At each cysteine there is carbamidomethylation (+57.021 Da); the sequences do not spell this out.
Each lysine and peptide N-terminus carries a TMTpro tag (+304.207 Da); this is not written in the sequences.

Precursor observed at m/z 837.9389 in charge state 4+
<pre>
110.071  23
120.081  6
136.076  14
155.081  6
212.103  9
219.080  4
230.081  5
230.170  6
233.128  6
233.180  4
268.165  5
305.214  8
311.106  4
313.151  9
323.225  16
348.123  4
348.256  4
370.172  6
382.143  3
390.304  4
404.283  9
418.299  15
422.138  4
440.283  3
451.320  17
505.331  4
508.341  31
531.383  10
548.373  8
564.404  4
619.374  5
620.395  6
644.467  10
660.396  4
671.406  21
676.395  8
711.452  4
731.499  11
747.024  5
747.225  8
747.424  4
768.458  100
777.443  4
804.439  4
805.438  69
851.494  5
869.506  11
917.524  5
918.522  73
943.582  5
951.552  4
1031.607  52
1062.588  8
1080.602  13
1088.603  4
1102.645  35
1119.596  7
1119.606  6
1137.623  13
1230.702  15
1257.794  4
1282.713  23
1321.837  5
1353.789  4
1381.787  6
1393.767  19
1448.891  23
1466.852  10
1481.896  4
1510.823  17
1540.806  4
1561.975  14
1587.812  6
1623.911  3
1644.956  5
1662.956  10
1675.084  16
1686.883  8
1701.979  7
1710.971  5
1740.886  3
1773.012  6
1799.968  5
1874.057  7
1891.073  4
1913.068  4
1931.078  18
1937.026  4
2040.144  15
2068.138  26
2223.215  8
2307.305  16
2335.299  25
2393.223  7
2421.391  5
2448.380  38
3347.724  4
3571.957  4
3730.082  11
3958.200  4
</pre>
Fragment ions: 451.320: y1, 508.341: y2, 671.406: y3, 768.458: y4, 869.506: y5, 1080.602: y7, 1137.623: y8, 404.283: b1, 505.331: b2, 619.374: b3, 676.395: b4, 805.438: b5, 918.522: b6, 1031.607: b7, 1102.645: b8, 1230.702: b9, 1393.767: b10, 1540.806: b11, 1740.886: b13, 851.494: y5-18, 1062.588: y7-18, 1119.606: y8-18, 777.443: a5, 155.081: internal GP, 212.103: internal PN, 219.080: internal M(+15.99)A, 268.165: internal LGP, 311.106: internal YM(+15.99), 313.151: internal PNT, 348.123: internal M(+15.99)AE, 370.172: internal GPNT, 382.143: internal YM(+15.99)A, 136.076: Y immonium, 305.214: whole tag
Interpretation: VTNGELLAQYM(+15.99)AEAASELGPNTPYGK (99%)
Elemental formula: C135[13C]14H236N32[15N]4O48S; Monoisotopic mass: 3347.7205 Da; Bonds covered: 19 of 25; Protein's organism: Rattus norvegicus; Precursor neutral mass: 3347.726 Da; Residues the ladder does not order: A12-E13, A14-L18, P20-N21

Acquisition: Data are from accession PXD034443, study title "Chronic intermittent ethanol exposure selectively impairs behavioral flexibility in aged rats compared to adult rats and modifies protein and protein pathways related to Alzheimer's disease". The biological source of the sample is Rattus norvegicus. Recorded for this sample: material: hippocampus; time: aged (70 weeks old at start); tmt mix: ethanol gavage and water gavage rats; fraction: 24. Protein digestion was performed with trypsin. The peptides were measured on Q Exactive HF.